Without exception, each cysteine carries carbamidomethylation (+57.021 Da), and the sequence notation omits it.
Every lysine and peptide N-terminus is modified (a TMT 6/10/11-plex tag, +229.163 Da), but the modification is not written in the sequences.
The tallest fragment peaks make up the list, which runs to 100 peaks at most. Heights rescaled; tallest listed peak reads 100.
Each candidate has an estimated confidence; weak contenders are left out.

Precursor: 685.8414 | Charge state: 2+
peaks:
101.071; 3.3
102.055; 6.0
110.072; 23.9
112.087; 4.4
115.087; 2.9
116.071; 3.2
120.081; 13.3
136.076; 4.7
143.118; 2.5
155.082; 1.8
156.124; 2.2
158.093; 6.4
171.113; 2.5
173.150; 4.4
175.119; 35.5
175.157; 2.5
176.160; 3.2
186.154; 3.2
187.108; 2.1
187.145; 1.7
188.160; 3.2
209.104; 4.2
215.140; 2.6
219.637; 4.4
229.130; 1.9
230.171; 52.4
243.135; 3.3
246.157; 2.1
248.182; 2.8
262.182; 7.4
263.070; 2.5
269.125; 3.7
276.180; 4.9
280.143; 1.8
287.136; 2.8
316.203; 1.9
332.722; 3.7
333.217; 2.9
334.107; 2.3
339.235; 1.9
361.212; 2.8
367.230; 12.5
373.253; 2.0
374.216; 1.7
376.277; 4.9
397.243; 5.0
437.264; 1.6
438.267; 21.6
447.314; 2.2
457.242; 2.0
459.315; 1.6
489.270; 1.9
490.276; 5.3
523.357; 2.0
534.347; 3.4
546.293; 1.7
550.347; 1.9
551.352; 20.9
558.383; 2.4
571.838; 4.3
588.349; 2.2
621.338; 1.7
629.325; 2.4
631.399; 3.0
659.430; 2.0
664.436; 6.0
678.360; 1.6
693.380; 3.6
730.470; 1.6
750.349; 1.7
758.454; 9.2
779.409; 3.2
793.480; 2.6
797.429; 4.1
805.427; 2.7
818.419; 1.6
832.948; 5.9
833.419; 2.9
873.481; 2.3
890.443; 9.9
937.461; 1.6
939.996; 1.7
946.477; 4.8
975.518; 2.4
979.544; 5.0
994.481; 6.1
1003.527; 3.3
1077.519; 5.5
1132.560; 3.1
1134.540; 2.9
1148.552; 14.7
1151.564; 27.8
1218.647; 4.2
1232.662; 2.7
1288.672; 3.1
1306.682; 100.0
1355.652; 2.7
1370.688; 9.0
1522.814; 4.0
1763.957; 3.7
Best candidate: MGAGM(ox)GFGLER
P(correct): 75%
Close rivals: M(ox)GAGMGFGLER (15%)
Too few site-determining ions to place the modification firmly.
Organism: Homo sapiens
Ions assigned, assuming the first: 175.119 -> y1, 621.338 -> y5, 678.360 -> y6, 361.212 -> b1, 489.270 -> b3, 546.293 -> b4, 750.349 -> b6, 158.093 -> y1-NH3, 287.136 -> y2-NH3, 457.242 -> y4-NH3, 818.419 -> y8-CH4SO, 946.477 -> y10-CH4SO, 629.325 -> b5-CH4SO, 833.419 -> b7-CH4SO, 890.443 -> b8-CH4SO, 1003.527 -> b9-CH4SO, 333.217 -> a1, 1370.688 -> parent, 102.055 -> immonium E, 112.087 -> immonium R-NH3, 120.081 -> immonium F, 230.171 -> cleaved tag

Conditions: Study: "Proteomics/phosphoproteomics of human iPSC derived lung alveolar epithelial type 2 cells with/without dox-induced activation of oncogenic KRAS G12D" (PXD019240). Taxon: Homo sapiens. Recorded for this sample: strain: iPSC line with NKX2-1 GFP and SFTPC tdTomato reporters; material: iPSC-derived alveolar epithelial type 2 cells; genotype: doxycycline-inducible KRAS G12D in AAVS1; extract: whole proteome; tmt mix: doxycycline vs vehicle. Protease: trypsin. Instrument: Q Exactive HF-X. Peaks come from MaxQuant's processed lists, in which most multiply charged fragments are given as 1+.